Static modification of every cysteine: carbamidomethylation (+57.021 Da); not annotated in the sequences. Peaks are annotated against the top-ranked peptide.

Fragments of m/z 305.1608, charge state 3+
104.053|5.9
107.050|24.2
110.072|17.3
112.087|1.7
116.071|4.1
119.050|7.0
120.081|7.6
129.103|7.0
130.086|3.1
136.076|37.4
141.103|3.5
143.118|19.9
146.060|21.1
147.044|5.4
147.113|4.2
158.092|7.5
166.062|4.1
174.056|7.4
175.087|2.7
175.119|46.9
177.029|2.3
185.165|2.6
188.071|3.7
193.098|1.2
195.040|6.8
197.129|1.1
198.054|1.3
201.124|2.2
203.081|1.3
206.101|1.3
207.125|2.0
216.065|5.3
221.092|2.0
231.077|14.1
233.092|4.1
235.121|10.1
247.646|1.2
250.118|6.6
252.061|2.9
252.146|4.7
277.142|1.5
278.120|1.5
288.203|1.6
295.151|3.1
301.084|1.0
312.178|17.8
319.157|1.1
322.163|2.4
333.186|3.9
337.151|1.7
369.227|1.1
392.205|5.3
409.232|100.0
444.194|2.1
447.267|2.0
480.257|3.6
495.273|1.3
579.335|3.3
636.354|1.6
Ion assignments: 110.072 is immonium H, 112.087 is immonium R-NH3, 136.076 is immonium Y, 158.092 is y1-NH3, 175.119 is y1, 193.098 is internal YG-CO, 207.125 is internal PH-CO, 221.092 is internal YG, 235.121 is internal PH, 250.118 is a2, 295.151 is y2-NH3, 312.178 is y2, 392.205 is y3-NH3, 409.232 is y3, 579.335 is y5, 636.354 is y6
Interpretation: NYGGIPHR
Reliability: probable, 95%
Molecular formula: C40H60N14O11; Intensity explained: 56%; Bonds covered: 5 of 7; Protein match: UDP-N-acetylmuramoylalanine--D-glutamate ligase (murD, A0AA87NQ81); Residues: 320-327; Measured neutral mass: 912.461 Da; Stretches of unproven order: N1-Y2, G4-I5

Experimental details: Sample conditions: material: cell pellet. Enzymatic digestion was performed using trypsin. Analysis was carried out on Q Exactive.